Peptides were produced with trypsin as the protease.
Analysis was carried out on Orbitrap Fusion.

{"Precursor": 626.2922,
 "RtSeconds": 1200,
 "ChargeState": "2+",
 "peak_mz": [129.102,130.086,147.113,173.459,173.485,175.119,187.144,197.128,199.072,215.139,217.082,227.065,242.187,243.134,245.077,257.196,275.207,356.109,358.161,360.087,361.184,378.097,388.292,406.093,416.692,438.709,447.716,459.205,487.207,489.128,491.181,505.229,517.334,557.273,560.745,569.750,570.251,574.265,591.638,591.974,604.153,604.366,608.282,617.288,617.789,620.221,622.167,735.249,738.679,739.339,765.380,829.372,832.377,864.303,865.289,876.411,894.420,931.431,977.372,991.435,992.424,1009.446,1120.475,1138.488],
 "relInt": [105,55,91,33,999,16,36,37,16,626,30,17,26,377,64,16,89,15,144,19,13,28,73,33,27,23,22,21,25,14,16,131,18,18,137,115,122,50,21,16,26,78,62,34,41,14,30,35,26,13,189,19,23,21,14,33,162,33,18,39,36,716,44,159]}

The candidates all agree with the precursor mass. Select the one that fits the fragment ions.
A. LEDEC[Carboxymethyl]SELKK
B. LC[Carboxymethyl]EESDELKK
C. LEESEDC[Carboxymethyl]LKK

Option: A; peptide: LEDEC[Carboxymethyl]SELKK.

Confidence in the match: 0.99
What each peak is:
147.113 y(1)
275.207 y(2)
388.292 y(3)
517.334 y(4)
604.366 y(5)
765.380 y(6)
894.420 y(7)
447.716 y(7)++
1009.446 y(8)
505.229 y(8)++
1138.488 y(9)
569.750 y(9)++
243.134 b(2)
358.161 b(3)
487.207 b(4)
735.249 b(6)
977.372 b(8)
129.102 y(1)-H2O
130.086 y(1)-NH3
257.196 y(2)-H2O
876.411 y(7)-H2O
438.709 y(7)-H2O++
991.435 y(8)-H2O
992.424 y(8)-NH3
1120.475 y(9)-H2O
560.745 y(9)-H2O++
215.139 a(2)
459.205 a(4)
617.288 precursor-H2O++
199.072 int(SE-H2O)
217.082 int(SE)
227.065 int(ED-H2O)
242.187 int(LK)
245.077 int(ED)
360.087 int(EC[Carboxymethyl]S-H2O)
378.097 int(EC[Carboxymethyl]S)
406.093 int(DEC[Carboxymethyl])
491.181 int(C[Carboxymethyl]SEL)
570.251 y(9)++ isotope
617.789 precursor-H2O++ isotope